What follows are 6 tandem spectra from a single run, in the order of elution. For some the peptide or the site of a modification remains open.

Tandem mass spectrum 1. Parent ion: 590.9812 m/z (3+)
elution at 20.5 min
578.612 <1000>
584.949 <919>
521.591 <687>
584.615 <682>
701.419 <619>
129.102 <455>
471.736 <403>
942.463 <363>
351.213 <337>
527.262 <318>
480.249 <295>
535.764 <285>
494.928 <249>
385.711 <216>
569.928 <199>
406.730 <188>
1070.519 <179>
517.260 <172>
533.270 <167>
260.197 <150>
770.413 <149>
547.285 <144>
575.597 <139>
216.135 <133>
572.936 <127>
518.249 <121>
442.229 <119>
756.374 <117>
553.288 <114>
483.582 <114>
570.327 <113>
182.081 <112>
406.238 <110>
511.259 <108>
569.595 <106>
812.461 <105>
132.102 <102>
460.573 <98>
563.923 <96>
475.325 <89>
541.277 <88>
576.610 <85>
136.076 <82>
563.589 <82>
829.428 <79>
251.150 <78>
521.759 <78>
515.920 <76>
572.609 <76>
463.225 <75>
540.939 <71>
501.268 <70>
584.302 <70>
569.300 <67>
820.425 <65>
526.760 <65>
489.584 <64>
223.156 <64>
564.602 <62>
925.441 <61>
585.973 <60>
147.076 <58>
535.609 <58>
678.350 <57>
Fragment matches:
y1 +L	132.102
y5	701.419
y5^2+	351.213
y7^2+ +EE	480.249
b4	442.229
b5 +K	570.327
b7 +LE	812.461
b7^2+	406.730
b9 +EE	1070.519
b9^2+	535.764
b11^2+ +RE	678.350
b13^2+ +RQ	820.425
y7-17	942.463
y7-17^2+	471.736
b5-17	553.288
b9-18^2+	526.760
b9-17^2+	527.262
Call: AEIQKLEEERERQL
Reliability: 45%
Observed mass: 1769.922 Da

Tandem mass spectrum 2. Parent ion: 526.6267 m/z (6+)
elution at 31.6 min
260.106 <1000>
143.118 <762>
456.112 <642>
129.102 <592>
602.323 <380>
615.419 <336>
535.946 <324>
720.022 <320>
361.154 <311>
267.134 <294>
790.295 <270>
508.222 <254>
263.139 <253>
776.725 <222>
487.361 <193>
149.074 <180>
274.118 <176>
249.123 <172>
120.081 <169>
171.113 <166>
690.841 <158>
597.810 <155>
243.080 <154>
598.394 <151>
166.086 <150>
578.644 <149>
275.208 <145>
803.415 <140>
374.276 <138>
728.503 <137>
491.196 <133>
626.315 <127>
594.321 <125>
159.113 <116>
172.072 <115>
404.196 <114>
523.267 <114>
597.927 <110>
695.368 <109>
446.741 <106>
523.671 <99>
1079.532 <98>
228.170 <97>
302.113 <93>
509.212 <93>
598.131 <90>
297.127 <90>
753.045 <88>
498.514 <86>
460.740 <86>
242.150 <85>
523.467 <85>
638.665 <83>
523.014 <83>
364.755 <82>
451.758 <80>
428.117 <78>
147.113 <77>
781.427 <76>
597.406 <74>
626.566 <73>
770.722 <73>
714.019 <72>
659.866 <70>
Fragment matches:
y1 +K	147.113
y2 +K	275.208
y3 +V	374.276
y4 +I	487.361
y5 +Q	615.419
y6 +I	728.503
y6^2+	364.755
b2 +GL	171.113
b19^3+	695.368
b21^3+ +ED	776.725
y1-18	129.102
y5-17	598.394
a2	143.118
Call: GLSVKHNPQKVGKDHTLEDEDVIQIVKK
Reliability: 90%
Formula: C138H232N40O44 | Taxon: Homo sapiens | Observed mass: 3153.717 Da

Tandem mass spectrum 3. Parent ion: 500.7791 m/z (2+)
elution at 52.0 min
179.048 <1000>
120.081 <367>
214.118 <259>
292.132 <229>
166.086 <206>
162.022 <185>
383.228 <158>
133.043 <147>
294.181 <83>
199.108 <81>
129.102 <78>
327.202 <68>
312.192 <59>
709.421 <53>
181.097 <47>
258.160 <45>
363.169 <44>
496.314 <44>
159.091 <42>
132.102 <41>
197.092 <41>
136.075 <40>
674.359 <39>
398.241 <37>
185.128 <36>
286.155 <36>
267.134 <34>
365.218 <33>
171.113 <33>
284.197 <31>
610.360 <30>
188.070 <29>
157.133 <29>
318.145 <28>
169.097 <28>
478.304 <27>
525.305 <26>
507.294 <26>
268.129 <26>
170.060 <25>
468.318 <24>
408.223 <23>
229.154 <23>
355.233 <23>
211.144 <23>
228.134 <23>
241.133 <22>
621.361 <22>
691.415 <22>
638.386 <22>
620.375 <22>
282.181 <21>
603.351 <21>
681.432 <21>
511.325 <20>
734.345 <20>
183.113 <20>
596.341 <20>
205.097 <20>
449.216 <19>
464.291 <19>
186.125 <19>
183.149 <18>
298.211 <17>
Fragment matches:
y1 +C[Carbamidomethyl]	179.048
y2 +L	292.132
y3 +A	363.169
y6 +PTI	674.359
b2 +VN	214.118
b3 +L	327.202
b5 +PT	525.305
b6 +I	638.386
b7 +A	709.421
b2-17	197.092
b5-18	507.294
b6-18	620.375
b6-17	621.361
b7-18	691.415
a2	186.125
a7	681.432
IA-28 internal	157.133
PT-28 internal	171.113
PT-18 internal	181.097
LP-28 internal	183.149
IA internal	185.128
PT internal	199.108
LP internal	211.144
NL internal	228.134
LPT-18 internal	294.181
IAL internal	298.211
LPT internal	312.192
PTIA internal	383.228
PTIAL internal	496.314
imm(C(cam))	133.043
Call: VNLPTIALC[Carbamidomethyl]
Reliability: 90%
Formula: C44H77N11O13S | Observed mass: 999.544 Da

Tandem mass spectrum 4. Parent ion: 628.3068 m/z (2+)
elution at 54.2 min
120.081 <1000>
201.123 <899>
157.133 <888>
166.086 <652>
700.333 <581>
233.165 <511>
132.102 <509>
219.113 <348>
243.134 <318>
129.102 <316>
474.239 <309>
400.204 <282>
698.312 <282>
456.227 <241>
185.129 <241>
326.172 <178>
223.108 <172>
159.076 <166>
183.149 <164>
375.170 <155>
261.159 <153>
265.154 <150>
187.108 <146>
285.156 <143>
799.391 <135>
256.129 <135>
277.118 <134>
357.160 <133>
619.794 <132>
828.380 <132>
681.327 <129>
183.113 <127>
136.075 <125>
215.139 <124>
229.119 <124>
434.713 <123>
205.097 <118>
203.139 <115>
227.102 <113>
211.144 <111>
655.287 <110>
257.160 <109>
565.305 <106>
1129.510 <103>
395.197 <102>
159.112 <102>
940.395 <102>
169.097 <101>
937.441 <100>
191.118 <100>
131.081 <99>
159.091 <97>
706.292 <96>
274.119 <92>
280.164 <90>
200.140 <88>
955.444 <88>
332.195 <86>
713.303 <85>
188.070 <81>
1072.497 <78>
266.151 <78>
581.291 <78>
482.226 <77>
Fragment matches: none
Call: not identified
Observed mass: 1254.599 Da

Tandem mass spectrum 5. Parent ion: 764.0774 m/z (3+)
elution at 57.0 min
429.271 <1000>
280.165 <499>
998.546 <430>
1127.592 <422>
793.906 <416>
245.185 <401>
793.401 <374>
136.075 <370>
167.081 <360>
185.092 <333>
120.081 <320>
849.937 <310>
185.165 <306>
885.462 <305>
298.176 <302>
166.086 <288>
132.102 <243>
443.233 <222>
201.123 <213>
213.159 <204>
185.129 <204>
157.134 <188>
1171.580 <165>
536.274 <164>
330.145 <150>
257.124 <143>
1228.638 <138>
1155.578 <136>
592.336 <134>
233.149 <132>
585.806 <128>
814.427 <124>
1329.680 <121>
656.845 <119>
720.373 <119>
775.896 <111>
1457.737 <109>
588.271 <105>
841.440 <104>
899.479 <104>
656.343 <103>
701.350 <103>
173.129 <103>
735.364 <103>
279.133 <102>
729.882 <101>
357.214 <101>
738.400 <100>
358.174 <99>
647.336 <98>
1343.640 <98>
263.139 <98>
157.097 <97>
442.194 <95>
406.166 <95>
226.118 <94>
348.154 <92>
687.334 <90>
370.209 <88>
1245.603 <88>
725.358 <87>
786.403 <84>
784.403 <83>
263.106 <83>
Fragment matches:
y1 +L	132.102
y2 +L	245.185
y4 +PS	429.271
y5 +Y	592.336
b2 +VL	213.159
b8	814.427
b9 +A	885.462
b9^2+	443.233
b10 +I	998.546
b11 +E	1127.592
b12 +T	1228.638
b13 +T	1329.680
b14 +Q	1457.737
b15^2+ +Q	793.401
b16^2+ +L	849.937
b13-18^2+	656.343
b14-18^2+	720.373
b15-18^2+	784.403
b16-17^2+	841.440
a2	185.165
PS-28 internal	157.097
LA-28 internal	157.134
PS-18 internal	167.081
SL-28 internal	173.129
PS internal	185.092
LA internal	185.129
SL internal	201.123
QQ internal	257.124
PSL-18 internal	280.165
PSL internal	298.176
YPS-18 internal	330.145
YPS internal	348.154
TQQ internal	358.174
QQL internal	370.209
imm(Y)	136.075
b13-18^2+ isotope	656.845
b15^2+ isotope	793.906
Call: VLAGRMGEAIETTQQLYPSLL
Reliability: 99%
Formula: C101H168N26O32S | Taxon: Homo sapiens | Observed mass: 2289.210 Da

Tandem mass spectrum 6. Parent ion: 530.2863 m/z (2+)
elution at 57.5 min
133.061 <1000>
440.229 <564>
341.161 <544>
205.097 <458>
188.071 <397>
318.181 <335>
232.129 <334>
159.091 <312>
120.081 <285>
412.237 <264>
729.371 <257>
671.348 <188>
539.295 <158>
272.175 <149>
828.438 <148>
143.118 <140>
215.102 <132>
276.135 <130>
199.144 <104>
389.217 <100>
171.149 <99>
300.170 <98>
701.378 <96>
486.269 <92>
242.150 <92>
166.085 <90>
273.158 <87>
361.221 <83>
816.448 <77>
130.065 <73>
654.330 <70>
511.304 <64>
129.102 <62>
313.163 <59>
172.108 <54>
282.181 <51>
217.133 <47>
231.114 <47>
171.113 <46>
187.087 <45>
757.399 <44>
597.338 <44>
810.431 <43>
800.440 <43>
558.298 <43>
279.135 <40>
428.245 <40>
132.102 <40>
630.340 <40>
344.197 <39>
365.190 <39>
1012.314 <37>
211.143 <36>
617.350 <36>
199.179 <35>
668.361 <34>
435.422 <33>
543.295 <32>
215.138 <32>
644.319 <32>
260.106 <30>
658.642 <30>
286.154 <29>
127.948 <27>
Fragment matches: none
Call: unidentified
Observed mass: 1058.558 Da

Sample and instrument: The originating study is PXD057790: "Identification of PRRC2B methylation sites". Sample species: Homo sapiens. Conditions of this sample: strain: HEK 293T; extract: chymotrypsin digest. Cleavage enzyme: chymotrypsin. Fragment spectra were generated by HCD and measured on Q Exactive.